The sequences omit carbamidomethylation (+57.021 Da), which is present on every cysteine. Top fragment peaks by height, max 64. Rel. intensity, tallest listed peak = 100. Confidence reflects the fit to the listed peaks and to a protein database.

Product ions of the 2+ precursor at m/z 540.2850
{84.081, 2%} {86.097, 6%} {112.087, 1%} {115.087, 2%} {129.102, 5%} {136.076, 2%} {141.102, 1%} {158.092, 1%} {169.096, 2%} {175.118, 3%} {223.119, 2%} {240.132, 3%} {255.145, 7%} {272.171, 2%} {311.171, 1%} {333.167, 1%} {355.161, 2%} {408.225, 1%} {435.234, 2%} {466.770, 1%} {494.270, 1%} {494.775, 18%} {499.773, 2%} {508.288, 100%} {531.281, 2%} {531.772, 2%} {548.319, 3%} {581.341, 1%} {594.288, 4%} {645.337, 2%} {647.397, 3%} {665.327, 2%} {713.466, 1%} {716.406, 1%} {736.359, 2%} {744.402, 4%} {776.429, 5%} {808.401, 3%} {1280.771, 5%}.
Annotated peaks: 86.097 (Imm-L/I), 112.087 (Imm-R-NH3), 136.076 (Imm-Y), 158.092 (y1-NH3), 175.118 (y1), 255.145 (y2-NH3), 272.171 (y2), 435.234 (y3), 466.770 (y7++), 508.288 (prec-CH4SO++), 531.281 (prec-H2O++), 531.772 (prec-NH3++), 548.319 (y4), 581.341 (b5-CH4SO), 645.337 (b5), 744.402 (b6-CH4SO), 776.429 (y6), 808.401 (b6)
Match: M[Oxidation]REVLYPR
Conf.: high
Elemental formula: C47H78N14O13S | Calculated monoisotopic mass: 1078.5594 Da | Explained intensity: 71% | Bonds covered: 6 of 7 | Source protein: Protein YIP (SMACR_00982, A0A8S8ZHH6) | Neutral mass: 1078.555 Da

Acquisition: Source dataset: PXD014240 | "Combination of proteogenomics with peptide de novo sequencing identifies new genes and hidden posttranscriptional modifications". The sample is from Sordaria macrospora. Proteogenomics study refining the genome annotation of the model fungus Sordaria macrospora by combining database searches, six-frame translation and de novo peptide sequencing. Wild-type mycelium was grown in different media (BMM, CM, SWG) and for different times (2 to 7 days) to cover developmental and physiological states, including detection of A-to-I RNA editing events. Digestion was done with trypsin.